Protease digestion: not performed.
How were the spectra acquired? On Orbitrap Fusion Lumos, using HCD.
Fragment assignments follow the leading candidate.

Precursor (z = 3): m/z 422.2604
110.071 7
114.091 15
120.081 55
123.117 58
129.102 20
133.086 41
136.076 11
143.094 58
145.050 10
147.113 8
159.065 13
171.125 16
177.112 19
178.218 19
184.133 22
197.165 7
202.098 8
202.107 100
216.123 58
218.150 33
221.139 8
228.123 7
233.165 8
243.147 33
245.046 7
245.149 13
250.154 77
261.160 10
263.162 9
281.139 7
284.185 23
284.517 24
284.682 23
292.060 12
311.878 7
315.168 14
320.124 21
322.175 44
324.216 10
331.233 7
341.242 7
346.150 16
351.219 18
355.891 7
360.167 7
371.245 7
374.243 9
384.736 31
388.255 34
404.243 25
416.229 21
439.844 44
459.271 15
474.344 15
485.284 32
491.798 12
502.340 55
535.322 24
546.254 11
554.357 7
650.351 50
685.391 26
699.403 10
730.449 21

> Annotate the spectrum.
| m/z | ion |
|---|---|
| 120.081 | imm. F |
| 129.102 | y1-18 |
| 147.113 | y1 |
| 218.150 | y2 |
| 320.124 | int DFG |
| 331.233 | y3 |
| 371.245 | b3-18 |
| 374.243 | int LFL |
| 388.255 | y4 |
| 474.344 | a4 |
| 502.340 | b4 |
| 535.322 | y5 |
| 650.351 | y6 |
| 730.449 | b6 |

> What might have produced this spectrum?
{"KLFLIDFGLAK": "firm, 99%"}

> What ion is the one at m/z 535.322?
The peak at m/z 535.322 is assigned to y5, which represents the last 5 residues (FGLAK), charge 1+.